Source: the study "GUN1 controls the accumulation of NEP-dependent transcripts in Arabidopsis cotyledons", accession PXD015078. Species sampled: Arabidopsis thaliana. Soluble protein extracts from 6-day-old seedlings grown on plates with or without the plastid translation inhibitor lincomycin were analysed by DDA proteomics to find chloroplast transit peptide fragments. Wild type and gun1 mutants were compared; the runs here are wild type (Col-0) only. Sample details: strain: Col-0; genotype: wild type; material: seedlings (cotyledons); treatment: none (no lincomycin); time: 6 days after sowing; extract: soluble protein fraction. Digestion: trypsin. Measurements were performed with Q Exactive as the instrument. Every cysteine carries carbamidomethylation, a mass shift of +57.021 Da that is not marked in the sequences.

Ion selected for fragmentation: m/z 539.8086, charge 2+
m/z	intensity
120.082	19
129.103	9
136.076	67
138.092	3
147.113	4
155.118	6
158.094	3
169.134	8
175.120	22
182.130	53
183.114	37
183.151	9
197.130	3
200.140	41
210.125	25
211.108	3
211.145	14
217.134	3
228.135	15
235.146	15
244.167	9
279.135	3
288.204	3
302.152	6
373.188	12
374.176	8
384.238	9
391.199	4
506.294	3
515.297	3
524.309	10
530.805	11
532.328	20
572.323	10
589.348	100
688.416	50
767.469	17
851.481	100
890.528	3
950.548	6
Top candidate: QVYVGPFLR (99%)
PTMs: none; Chemical formula: C52H79N13O12; Calculated mass: 1077.5971 Da; Precursor error: +5.1 ppm; Share of listed intensity explained: 71%; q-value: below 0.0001; Measured neutral mass: 1077.603 Da
Peak annotations:
* 120.082 = imm F
* 136.076 = imm Y
* 158.094 = y1-NH3
* 175.120 = y1
* 200.140 = a2
* 210.125 = b2-H2O
* 211.108 = b2-NH3
* 228.135 = b2
* 288.204 = y2
* 302.152 = int. GPF
* 373.188 = b3-H2O
* 374.176 = b3-NH3
* 391.199 = b3
* 515.297 = y4-NH3
* 530.805 = precursor-H2O++
* 532.328 = y4
* 572.323 = y5-NH3
* 589.348 = y5
* 688.416 = y6
* 851.481 = y7
* 950.548 = y8